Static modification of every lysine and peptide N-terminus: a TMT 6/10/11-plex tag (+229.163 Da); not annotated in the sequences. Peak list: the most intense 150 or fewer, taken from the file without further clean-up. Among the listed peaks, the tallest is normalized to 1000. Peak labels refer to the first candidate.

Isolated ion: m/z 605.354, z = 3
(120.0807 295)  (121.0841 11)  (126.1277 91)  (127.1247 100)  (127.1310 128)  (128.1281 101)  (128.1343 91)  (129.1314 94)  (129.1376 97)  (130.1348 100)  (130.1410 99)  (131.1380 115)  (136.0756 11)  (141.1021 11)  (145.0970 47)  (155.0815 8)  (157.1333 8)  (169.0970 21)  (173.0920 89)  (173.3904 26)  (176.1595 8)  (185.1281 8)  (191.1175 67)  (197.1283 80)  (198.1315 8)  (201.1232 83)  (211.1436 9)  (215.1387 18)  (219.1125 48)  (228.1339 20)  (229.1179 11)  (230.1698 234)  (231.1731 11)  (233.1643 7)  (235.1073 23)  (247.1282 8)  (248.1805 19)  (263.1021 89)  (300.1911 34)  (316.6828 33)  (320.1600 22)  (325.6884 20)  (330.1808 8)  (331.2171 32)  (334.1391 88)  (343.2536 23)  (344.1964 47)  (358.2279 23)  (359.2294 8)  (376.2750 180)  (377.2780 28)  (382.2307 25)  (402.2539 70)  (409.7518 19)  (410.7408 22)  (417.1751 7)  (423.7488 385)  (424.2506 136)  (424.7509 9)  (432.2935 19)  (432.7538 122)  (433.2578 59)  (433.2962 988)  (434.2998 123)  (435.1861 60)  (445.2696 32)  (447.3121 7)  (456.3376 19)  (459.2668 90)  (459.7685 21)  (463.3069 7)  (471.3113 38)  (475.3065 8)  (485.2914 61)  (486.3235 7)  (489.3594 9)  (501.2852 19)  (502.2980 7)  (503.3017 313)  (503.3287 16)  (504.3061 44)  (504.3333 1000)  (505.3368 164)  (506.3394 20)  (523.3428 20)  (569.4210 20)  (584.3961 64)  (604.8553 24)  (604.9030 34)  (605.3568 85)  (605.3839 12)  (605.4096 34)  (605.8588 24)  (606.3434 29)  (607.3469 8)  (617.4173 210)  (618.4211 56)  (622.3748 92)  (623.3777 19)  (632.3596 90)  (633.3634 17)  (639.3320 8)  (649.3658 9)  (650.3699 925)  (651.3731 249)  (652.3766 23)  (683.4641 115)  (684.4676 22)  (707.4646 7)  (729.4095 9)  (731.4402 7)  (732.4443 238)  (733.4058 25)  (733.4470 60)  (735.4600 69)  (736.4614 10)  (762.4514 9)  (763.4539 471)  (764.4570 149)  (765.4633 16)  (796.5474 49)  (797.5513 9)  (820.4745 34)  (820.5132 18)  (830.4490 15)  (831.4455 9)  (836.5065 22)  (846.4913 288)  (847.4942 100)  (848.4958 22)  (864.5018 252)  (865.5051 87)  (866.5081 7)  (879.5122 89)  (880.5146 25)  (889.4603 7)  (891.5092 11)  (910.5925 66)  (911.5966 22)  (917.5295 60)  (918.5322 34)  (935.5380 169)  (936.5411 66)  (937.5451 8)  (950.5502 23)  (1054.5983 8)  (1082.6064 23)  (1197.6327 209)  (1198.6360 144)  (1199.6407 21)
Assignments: 120.08 -> Imm-F | 121.08 -> Imm-F iso1 | 126.13 -> reporter ion | 127.12 -> reporter ion | 127.13 -> reporter ion | 128.13 -> reporter ion | 128.13 -> reporter ion | 129.13 -> reporter ion | 129.14 -> reporter ion | 130.13 -> reporter ion | 130.14 -> reporter ion | 131.14 -> reporter ion | 145.10 -> int AT-CO | 155.08 -> int AT-H2O | 157.13 -> int IA-CO | 173.09 -> int AT | 185.13 -> int IA | 191.12 -> int AF-CO | 197.13 -> int IT-H2O | 198.13 -> int IT-H2O iso1 | 201.12 -> int DI-CO | 215.14 -> int IT | 219.11 -> int AF | 229.12 -> int DI | 230.17 -> cleaved tag | 231.17 -> cleaved tag iso1 | 235.11 -> int FD-CO | 263.10 -> int FD | 320.16 -> int ATF | 331.22 -> b1 | 334.14 -> int AFD | 376.28 -> y1 | 377.28 -> y1 iso1 | 402.25 -> b2 | 433.30 -> y2 | 434.30 -> y2 iso1 | 435.19 -> int TAFD | 475.31 -> a3 | 485.29 -> b3-H2O | 486.32 -> y3-H2O | 503.30 -> b3 | 504.31 -> b3 iso1 | 504.33 -> y3 | 505.34 -> y3 iso1 | 506.34 -> y3 iso2 | 605.36 -> parent+++ | 617.42 -> y4 | 618.42 -> y4 iso1 | 622.37 -> a4 | 623.38 -> a4 iso1 | 632.36 -> b4-H2O | 633.36 -> b4-H2O iso1 | 650.37 -> b4 | 651.37 -> b4 iso1 | 652.38 -> b4 iso2 | 732.44 -> y5 | 733.45 -> y5 iso1 | 735.46 -> a5 | 736.46 -> a5 iso1 | 763.45 -> b5 | 764.46 -> b5 iso1 | 765.46 -> b5 iso2 | 836.51 -> a6 | 846.49 -> b6-H2O | 847.49 -> b6-H2O iso1 | 848.50 -> b6-H2O iso2 | 864.50 -> b6 | 865.51 -> b6 iso1 | 866.51 -> b6 iso2 | 879.51 -> y6 | 880.51 -> y6 iso1 | 917.53 -> b7-H2O | 918.53 -> b7-H2O iso1 | 935.54 -> b7 | 936.54 -> b7 iso1 | 937.55 -> b7 iso2 | 950.55 -> y7 | 1082.61 -> b8 | 1197.63 -> b9 | 1198.64 -> b9 iso1 | 1199.64 -> b9 iso2
Assignment: TATFITAFDIAGK
P(correct): 99%
Also possible: none in contention
PTMs: only the fixed ones | Elemental formula: C79[13C]8H138N16[15N]2O23 | Intensity explained: 82% | Backbone bonds with an ion: 12 of 12 | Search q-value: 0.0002 | Order not fixed by the main ion series: none

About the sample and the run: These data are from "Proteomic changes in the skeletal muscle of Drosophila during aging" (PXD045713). Taxon: Drosophila melanogaster. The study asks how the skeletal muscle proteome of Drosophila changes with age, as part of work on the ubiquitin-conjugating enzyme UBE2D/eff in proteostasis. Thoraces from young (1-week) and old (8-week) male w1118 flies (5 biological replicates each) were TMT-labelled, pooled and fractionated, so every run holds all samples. Sample conditions: run type: fraction series; strain: w1118; material: thorax (skeletal muscle), male; mixed conditions: age 1 week and 8 weeks; fraction: 9. Cleaved with trypsin. Instrument: Orbitrap Fusion (fragmentation by HCD).